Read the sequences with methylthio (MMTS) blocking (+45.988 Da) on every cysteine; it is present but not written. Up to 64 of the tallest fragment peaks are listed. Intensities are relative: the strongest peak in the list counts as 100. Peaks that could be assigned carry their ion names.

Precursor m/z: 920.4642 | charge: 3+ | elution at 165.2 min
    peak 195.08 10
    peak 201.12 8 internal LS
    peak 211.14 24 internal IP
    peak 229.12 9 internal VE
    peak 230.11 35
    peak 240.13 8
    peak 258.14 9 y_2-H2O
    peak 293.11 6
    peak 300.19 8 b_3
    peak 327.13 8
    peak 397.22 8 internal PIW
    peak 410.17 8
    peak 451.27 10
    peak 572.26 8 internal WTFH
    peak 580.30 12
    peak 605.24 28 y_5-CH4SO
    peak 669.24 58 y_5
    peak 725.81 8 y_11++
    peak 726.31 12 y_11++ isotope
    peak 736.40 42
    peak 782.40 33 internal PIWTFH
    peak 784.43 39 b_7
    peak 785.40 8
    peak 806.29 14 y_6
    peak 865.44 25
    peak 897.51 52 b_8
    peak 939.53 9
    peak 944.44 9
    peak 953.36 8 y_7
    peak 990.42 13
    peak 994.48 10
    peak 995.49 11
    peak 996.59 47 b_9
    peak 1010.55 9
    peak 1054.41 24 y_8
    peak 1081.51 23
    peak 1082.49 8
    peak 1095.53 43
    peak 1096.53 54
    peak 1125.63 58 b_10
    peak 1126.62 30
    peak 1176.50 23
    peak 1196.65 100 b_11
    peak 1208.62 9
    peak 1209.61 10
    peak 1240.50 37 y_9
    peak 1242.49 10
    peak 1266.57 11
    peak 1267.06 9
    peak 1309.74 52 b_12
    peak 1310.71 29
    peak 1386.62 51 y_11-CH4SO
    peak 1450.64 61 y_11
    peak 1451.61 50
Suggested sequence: SVLLSHFLVEAIPIWTFHPM(+15.99)CEK
Confidence in the match: almost certain
Chemical formula: C129H195N29O32S3
Calculated monoisotopic mass: 2758.3685 Da
Precursor error: +0.8 ppm
Backbone bonds with an ion: 12 of 22
Protein: C-4 methylsterol oxidase ERG25 (ERG25, P53045)
Order not shown by the fragments: S1-L3, L4-F7, P13-I14, P19-K23

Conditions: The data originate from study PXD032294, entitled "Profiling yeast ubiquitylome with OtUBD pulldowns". The sample derives from Saccharomyces cerevisiae. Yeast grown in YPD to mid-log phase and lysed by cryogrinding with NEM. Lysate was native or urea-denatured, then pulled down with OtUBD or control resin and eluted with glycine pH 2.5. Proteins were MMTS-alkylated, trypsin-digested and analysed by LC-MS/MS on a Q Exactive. Enzyme: trypsin. Spectra were acquired on Q Exactive.